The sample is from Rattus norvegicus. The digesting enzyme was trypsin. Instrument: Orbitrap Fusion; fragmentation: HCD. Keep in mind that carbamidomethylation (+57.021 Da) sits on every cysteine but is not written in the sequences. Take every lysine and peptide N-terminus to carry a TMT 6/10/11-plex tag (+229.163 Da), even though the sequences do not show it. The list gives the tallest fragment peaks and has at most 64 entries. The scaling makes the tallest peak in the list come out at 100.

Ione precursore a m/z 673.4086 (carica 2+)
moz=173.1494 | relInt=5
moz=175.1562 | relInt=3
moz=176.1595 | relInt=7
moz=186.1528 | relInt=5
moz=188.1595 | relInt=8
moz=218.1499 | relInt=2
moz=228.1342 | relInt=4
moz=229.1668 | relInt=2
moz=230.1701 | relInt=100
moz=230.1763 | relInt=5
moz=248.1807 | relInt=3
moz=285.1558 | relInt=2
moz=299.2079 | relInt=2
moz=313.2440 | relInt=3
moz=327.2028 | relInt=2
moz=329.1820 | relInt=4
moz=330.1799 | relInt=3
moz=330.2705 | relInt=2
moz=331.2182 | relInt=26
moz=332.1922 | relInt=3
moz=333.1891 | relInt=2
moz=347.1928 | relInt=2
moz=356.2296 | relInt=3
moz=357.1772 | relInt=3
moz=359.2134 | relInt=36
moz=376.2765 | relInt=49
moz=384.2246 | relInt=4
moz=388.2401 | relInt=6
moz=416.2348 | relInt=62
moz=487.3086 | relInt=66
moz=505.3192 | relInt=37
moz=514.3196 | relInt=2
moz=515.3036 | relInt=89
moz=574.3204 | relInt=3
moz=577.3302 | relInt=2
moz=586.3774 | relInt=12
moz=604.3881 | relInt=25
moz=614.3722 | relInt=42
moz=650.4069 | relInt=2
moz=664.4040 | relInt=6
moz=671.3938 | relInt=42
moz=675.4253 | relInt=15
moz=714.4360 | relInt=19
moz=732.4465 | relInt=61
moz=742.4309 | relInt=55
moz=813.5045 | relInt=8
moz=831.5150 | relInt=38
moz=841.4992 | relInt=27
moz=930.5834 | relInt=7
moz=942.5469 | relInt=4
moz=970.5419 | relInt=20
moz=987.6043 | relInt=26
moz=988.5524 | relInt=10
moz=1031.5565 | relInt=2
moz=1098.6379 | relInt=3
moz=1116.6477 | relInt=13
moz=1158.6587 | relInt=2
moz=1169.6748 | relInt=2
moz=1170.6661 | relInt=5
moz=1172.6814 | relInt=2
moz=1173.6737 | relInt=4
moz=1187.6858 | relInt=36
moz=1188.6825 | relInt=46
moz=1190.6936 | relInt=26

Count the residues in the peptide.
Residue count: 9.

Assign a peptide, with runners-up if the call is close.
EGVVGAVEK [almost certain]

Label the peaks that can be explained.
internal-VGA at 228.1342, whole tag at 230.1701, internal-VVGA at 327.2028, a1 at 331.2182, internal-GAVE at 357.1772, b1 at 359.2134, y1 at 376.2765, a2 at 388.2401, b2 at 416.2348, a3 at 487.3086, y2 at 505.3192, b3 at 515.3036, y3-H2O at 586.3774, y3 at 604.3881, b4 at 614.3722, prec-H2O^2 at 664.4040, b5 at 671.3938, y4 at 675.4253, y5-H2O at 714.4360, y5 at 732.4465, b6 at 742.4309, y6-H2O at 813.5045, y6 at 831.5150, b7 at 841.4992, y7 at 930.5834, a8 at 942.5469, b8 at 970.5419, y8 at 987.6043

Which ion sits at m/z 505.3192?
m/z 505.3192 is identified as y2, representing the last 2 residues (EK), charge 1+.

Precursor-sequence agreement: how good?
Calculation gives m/z 673.4082, hence an error of +0.6 ppm.

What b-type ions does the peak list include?
b1, b2, b3, b4, b5, b6, b7 and b8.

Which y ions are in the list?
y1, y2, y3, y4, y5, y6, y7 and y8.